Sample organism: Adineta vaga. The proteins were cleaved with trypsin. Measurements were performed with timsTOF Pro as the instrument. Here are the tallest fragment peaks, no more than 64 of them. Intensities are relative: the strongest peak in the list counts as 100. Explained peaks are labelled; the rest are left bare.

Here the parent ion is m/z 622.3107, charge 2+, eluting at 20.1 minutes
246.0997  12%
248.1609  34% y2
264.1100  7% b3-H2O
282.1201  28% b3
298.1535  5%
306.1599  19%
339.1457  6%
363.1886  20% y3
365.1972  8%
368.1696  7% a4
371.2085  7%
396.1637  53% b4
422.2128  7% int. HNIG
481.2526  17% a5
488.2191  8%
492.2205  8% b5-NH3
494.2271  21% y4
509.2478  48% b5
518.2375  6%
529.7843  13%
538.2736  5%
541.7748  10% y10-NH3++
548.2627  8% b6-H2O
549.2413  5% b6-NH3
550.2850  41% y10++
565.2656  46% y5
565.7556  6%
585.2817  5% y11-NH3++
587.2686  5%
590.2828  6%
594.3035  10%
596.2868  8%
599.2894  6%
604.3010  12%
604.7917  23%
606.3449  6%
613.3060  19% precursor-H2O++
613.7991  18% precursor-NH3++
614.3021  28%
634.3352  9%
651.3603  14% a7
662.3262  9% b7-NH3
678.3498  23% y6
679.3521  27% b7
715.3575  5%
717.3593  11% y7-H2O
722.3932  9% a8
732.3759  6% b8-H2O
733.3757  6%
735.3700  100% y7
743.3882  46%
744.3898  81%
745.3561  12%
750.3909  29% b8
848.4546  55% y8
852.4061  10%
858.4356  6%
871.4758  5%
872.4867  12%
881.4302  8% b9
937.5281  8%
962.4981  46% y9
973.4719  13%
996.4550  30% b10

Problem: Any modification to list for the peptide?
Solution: Negative.

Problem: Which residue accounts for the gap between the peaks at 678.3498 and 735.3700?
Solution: For a gap of 57.0202, the match is glycine (G), with residue mass 57.0215.

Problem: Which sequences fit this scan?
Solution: GSHNIGIAMDTK [high]

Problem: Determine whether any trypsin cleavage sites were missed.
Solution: Missed sites: 0.

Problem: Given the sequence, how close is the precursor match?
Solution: A theoretical m/z of 622.3086 puts the error at +3.4 ppm.

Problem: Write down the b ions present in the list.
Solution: b3, b4, b5, b7, b8, b9 and b10.